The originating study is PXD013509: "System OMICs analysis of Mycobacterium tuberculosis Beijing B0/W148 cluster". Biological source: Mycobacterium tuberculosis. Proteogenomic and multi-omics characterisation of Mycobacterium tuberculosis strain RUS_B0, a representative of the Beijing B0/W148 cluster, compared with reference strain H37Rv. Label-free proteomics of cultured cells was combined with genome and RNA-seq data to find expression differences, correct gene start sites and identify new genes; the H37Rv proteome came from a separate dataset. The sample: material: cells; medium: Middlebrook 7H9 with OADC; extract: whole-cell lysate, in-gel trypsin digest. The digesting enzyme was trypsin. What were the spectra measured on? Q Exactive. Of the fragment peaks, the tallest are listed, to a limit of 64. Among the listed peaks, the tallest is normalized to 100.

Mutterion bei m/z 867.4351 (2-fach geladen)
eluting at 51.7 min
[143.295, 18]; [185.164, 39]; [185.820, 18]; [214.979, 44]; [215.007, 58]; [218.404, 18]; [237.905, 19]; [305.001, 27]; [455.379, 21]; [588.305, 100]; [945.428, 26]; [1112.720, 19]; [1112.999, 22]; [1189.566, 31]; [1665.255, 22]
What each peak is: 588.305: y(6), 945.428: y(10), 1189.566: y(12) +MI, 185.164: a(2)
What it could be: {"VIQGFMIQGGDPTGTGR": "60%"}